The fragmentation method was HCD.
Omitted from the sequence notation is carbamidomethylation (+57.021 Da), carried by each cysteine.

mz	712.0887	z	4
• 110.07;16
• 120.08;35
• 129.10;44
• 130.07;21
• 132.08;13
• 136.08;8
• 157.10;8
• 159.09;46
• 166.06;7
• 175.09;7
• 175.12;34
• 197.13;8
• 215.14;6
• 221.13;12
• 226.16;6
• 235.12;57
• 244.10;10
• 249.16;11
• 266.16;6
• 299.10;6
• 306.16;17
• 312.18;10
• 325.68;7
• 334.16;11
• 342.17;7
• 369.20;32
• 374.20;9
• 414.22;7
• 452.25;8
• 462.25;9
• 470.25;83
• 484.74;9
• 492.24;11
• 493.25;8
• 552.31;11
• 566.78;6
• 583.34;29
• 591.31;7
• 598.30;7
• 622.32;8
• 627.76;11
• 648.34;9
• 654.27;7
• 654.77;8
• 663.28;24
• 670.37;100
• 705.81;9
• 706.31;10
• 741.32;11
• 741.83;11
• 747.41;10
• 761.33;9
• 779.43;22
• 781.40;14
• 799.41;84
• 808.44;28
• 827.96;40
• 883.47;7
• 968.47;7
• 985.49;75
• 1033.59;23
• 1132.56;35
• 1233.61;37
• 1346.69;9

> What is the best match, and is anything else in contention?
VPHAWVM[+15.9949]TCGTDGAITFWESLTGHR (confident)

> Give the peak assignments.
y1 at 175.12, y2 at 312.18, y3 at 369.20, y4 at 470.25, y5 at 583.34, y6 at 670.37, y7 at 799.41, y8 at 985.49, y8 2+ at 493.25, y9 at 1132.56, y9 2+ at 566.78, y10 at 1233.61, y11 at 1346.69, b2 at 197.13, b5 at 591.31, y7-H2O at 781.40, y8-NH3 at 968.47, y8-NH3 2+ at 484.74, b13-H2O 2+ at 705.81, b14-H2O 2+ at 741.32, int(IT) at 215.14, int(PH) at 235.12, int(DGA) at 244.10, int(PHA) at 306.16, int(FW) at 334.16, int(PHAW) at 492.24, H immonium at 110.07, F immonium at 120.08, W immonium at 159.09, b13-H2O 2+ 13C at 706.31, b14-H2O 2+ 13C at 741.83

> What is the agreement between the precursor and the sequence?
That is an error of +5.1 ppm, since the calculated m/z is 712.0851.

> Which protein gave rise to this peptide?
Centrosomal protein of 76 kDa (CEP76, Q8TAP6), residues 406 to 430.